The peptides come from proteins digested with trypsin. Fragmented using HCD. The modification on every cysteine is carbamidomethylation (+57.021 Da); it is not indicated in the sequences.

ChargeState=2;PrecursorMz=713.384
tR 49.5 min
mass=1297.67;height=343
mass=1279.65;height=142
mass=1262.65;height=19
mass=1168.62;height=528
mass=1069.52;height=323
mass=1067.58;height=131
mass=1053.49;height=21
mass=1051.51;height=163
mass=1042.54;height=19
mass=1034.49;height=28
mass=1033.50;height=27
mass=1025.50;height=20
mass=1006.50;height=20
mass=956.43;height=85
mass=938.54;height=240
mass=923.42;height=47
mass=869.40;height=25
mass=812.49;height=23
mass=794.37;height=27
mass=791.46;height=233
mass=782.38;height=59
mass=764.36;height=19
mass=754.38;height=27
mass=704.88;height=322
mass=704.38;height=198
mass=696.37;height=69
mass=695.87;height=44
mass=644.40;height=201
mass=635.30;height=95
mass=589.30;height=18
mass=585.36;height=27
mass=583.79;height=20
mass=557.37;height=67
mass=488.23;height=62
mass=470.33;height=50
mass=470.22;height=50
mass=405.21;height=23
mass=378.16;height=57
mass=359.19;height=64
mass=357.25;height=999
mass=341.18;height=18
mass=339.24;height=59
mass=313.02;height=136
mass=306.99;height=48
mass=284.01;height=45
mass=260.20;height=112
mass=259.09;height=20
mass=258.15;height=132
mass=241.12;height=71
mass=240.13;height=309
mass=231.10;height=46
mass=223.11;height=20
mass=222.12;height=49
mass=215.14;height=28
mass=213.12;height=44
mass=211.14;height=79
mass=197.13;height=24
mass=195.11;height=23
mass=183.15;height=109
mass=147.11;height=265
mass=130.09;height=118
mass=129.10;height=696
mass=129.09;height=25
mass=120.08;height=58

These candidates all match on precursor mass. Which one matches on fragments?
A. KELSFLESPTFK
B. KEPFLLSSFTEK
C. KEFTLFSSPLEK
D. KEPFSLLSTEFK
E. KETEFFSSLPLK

Option E, KETEFFSSLPLK. The matched b and y ions number 5 for A, 5 for B, 6 for C, 6 for D and 21 for E.

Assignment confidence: confident, 99%
Interpreted peaks: 147.11 = y1 +K, 260.20 = y2 +L, 357.25 = y3 +P, 470.33 = y4 +L, 557.37 = y5 +S, 644.40 = y6 +S, 791.46 = y7 +F, 938.54 = y8 +F, 1067.58 = y9 +E, 1168.62 = y10 +T, 1297.67 = y11 +E, 258.15 = b2 +KE, 359.19 = b3 +T, 488.23 = b4 +E, 635.30 = b5 +F, 782.38 = b6 +F, 869.40 = b7 +S, 956.43 = b8 +S, 1069.52 = b9 +L, 583.79 = b10++ +P, 1279.65 = b11 +L, 129.10 = y1-H2O, 130.09 = y1-NH3, 339.24 = y3-H2O, 240.13 = b2-H2O, 241.12 = b2-NH3, 341.18 = b3-H2O, 470.22 = b4-H2O, 764.36 = b6-H2O, 1051.51 = b9-H2O, 754.38 = a6, 704.38 = parent-H2O++, 704.88 = parent-NH3++, 183.15 = internal-LP-CO, 211.14 = internal-LP, 231.10 = internal-ET, 378.16 = internal-TEF, 120.08 = Imm-F